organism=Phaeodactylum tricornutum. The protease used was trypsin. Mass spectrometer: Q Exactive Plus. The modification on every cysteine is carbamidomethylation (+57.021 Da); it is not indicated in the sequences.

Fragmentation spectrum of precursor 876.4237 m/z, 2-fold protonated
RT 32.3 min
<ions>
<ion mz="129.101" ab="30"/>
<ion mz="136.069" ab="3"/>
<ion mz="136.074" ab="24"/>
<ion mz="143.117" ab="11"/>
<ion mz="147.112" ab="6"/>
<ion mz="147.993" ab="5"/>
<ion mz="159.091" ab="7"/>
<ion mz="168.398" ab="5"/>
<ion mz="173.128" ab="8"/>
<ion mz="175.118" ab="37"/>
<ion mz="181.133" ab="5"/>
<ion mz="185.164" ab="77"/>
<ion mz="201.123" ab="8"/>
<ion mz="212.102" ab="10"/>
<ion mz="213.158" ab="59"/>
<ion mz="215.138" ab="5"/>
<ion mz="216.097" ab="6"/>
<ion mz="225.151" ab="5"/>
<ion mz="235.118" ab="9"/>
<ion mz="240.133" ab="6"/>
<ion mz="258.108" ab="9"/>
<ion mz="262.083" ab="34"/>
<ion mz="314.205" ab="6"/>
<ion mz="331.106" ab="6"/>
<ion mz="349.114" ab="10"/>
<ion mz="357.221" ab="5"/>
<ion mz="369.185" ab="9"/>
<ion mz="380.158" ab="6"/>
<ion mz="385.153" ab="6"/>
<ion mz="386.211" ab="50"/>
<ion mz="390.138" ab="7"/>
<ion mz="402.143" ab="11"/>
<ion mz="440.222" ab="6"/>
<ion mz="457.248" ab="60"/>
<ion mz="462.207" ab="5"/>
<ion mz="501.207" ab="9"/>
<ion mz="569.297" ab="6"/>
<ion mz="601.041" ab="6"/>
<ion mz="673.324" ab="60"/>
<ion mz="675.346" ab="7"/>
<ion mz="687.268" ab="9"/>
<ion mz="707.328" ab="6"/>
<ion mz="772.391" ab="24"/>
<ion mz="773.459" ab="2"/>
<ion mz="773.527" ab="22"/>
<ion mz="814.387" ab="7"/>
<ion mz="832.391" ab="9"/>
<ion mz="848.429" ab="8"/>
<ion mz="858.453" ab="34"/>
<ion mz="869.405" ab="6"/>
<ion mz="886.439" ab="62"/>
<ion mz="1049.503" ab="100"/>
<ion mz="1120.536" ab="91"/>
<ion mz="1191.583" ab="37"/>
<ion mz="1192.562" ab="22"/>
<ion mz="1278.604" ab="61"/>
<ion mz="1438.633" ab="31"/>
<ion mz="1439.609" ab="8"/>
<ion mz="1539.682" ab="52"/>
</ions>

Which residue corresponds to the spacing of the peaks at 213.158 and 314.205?
The distance between the peaks is 101.047, which fits the residue mass of threonine (T), 101.048.

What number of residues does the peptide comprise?
The peptide is 16 residues long.

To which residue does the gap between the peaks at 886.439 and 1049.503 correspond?
The separation is 163.064, consistent with tyrosine (Y) at residue mass 163.063.

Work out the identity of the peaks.
175.118,y1
386.211,y3
457.248,y4
673.324,y6
772.391,y7
886.439,y8
1049.503,y9
1120.536,y10
1191.583,y11
1278.604,y12
1438.633,y13
1539.682,y14
213.158,b2
314.205,b3
369.185,y3-NH3
440.222,y4-NH3
869.405,y8-NH3
185.164,a2
212.102,internal PN
215.138,internal IT
262.083,internal TC
331.106,internal TCS-H2O
349.114,internal TCS
136.074,imm Y

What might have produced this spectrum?
VITCSAAYNVSEAPNR, firm, 99%

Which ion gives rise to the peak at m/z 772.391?
The m/z 772.391 peak is y7, meaning the last 7 residues (VSEAPNR), charge 1+.

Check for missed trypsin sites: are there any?
Count: 0.

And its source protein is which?
Alpha-L-glutamate ligase-related protein ATP-grasp domain-containing protein (PHATRDRAFT_35958, B7FZZ7), residues 264 to 279.